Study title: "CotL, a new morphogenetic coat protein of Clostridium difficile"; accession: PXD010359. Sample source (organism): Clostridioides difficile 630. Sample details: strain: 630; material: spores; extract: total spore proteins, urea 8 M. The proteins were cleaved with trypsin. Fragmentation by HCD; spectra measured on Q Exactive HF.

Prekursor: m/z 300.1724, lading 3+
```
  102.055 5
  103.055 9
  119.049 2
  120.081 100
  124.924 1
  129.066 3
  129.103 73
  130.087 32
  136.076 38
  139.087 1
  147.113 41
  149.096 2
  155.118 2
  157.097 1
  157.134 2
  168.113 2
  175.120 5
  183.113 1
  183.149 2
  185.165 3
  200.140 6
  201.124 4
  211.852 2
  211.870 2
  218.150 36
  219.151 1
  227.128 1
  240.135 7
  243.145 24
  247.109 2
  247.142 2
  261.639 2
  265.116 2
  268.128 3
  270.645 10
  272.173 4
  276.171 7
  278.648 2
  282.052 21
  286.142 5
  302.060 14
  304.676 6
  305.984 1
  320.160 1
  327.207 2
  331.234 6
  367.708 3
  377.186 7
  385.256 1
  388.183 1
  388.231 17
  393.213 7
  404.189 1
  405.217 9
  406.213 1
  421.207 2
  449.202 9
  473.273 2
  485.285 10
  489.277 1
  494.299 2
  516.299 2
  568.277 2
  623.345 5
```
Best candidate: FKEYLAK
Confidence: high
Modified residues: none
Formula: C44H67N9O11
Theoretical neutral mass: 897.4960 Da
Mass error: -0.7 ppm
Intensity explained: 64%
Bonds covered: 5 of 6
Protein: Glucokinase, ROK family (CD630_24590, Q182E6)
Taxon: Clostridioides difficile
Residues whose order the peaks leave open: F1-K2
Annotation:
  120.081 immonium F
  129.103 y1-H2O
  147.113 y1
  136.076 immonium Y
  218.150 y2
  130.087 y1-NH3
  405.217 b3
  276.171 b2
  331.234 y3
  200.140 y2-H2O
  102.055 immonium E
  623.345 y5
  201.124 y2-NH3
  367.708 y6-NH3(2+)
  568.277 b4
  494.299 y4
  421.207 int(KEY)
  388.183 b3-NH3